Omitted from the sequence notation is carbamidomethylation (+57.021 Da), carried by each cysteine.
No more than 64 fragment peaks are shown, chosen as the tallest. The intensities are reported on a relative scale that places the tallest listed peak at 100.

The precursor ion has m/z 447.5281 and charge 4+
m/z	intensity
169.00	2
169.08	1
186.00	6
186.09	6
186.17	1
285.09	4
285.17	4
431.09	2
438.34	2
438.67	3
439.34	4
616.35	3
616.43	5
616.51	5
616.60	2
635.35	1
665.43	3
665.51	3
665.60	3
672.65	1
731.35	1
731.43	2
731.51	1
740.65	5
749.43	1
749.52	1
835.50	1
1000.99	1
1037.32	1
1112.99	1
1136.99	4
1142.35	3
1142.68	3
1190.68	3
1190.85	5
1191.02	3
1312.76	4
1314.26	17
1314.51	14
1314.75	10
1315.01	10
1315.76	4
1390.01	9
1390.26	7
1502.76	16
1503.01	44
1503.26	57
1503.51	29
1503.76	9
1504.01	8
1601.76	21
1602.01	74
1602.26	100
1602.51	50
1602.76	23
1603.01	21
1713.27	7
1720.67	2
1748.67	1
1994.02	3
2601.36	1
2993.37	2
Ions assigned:
* 1390.01 = y13
* 1503.26 = y14 +L
* 1602.26 = y15 +V
* 186.00 = b2 +GQ
* 285.09 = b3 +V
* 1713.27 = y16-NH3
Best hit: GQVLAKPGTIKPHTVLK (confidence 90%)
PTMs: none | Elemental formula: C82H143N23O21 | Theoretical neutral mass: 1786.0829 Da | Precursor mass error: +0.2 ppm | Explained intensity: 28% | Order taken from the database: G1-Q2, A5-K17

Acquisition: The study's record names Mycoplasmoides genitalium G37 and Mycoplasma mycoides subsp. capri str. GM12. Stationary-phase cells grown in SP4 with maltose, PBS-washed, osmotically lysed, membranes pelleted at 36,000 x g; Rapigest, reduction/alkylation, trypsin/Lys-C digest, C18 cleanup; nanoLC C18 on Orbitrap Velos Pro, top-18 CID DDA. Sample conditions: strain: JCVI-Syn3A; material: membrane-enriched cell fraction; genotype: synthetic minimal genome; medium: SP4 medium with 3 mg/mL maltose; time: stationary phase; extract: trypsin/Lys-C digest, C18 cleanup. Protein digestion was performed with trypsin. Tandem mass spectra were obtained on LTQ Orbitrap Velos Pro. Expect fragment mass errors of up to 0.5 m/z.